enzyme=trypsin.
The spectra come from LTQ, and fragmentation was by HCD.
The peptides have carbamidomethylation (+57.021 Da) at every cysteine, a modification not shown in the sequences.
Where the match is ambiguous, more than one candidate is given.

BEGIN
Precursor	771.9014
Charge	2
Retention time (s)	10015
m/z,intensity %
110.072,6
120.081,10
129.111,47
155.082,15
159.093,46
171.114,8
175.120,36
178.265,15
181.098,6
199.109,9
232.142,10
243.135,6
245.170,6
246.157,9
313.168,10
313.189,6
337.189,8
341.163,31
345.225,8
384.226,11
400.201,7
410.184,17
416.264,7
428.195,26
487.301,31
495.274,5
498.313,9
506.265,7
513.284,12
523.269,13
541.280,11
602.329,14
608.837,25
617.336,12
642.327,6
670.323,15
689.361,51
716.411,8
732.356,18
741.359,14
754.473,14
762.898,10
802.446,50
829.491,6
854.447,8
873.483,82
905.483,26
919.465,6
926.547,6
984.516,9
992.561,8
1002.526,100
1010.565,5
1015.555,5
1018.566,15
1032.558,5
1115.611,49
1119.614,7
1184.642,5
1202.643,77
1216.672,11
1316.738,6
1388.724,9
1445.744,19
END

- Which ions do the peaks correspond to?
  155.082 -> b2, 159.093 -> W immonium, 171.114 -> int LG, 175.120 -> y1, 232.142 -> y2, 243.135 -> int LE, 313.168 -> a3, 313.189 -> int AALG, 341.163 -> b3, 345.225 -> y3, 400.201 -> a4, 410.184 -> b4-H2O, 416.264 -> y4, 428.195 -> b4, 487.301 -> y5, 513.284 -> a5, 523.269 -> b5-H2O, 541.280 -> b5, 602.329 -> y6, 642.327 -> a6, 670.323 -> b6, 689.361 -> y7, 741.359 -> b7, 762.898 -> precursor-H2O++, 802.446 -> y8, 854.447 -> b8, 873.483 -> y9, 984.516 -> y10-H2O, 1002.526 -> y10, 1115.611 -> y11, 1184.642 -> y12-H2O, 1202.643 -> y12, 1388.724 -> y13, 1445.744 -> y14

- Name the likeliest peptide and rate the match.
  PGWSLEALSDAALGR [99%]